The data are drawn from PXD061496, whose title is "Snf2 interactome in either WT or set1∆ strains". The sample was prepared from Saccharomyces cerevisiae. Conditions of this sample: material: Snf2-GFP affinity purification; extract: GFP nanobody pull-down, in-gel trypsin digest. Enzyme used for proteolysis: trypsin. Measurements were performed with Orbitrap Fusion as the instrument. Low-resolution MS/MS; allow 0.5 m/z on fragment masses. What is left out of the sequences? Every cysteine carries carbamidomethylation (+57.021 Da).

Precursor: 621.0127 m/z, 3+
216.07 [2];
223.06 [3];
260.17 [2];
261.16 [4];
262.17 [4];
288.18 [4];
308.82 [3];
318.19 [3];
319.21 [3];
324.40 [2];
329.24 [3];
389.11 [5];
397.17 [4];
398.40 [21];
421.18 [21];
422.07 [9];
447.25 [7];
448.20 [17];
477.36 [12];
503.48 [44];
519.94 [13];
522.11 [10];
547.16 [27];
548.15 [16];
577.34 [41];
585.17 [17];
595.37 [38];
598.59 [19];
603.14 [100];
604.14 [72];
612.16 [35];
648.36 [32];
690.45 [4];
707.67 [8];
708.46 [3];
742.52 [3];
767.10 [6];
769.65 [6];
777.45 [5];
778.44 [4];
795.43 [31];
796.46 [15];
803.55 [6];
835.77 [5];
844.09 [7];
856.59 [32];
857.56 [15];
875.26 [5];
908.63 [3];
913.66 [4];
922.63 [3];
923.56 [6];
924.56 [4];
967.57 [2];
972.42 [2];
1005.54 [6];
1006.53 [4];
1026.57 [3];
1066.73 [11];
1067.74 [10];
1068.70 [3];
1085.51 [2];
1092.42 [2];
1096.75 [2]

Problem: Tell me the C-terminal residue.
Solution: Arginine (R)

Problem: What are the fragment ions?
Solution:
y2	288.18
y3	448.20
y4	577.34
y5	648.36
y6	795.43
y6^2	398.40
y7	908.63
y8	1005.54
y8^2	503.48
y9^2	547.16
b7	769.65
b8	856.59
b9^2	477.36
b10	1066.73
b13^2	707.67
b15^2	844.09
y6-H2O	777.45
b11-H2O^2	598.59
y6 isotope	796.46
b8 isotope	857.56
y8 isotope	1006.53
b10 isotope	1067.74

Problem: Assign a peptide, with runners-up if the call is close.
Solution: {"KLVTIDVSPIFAECIR": 0.99}

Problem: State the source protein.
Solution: Ribose-phosphate pyrophosphokinase 1 (PRS1, P32895), residues 394 to 409.

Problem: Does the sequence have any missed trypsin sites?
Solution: 1, namely after K1.

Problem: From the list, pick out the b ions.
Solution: b7, b8, b9, b10, b13 and b15.

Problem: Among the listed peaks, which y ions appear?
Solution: y2, y3, y4, y5, y6, y7, y8 and y9.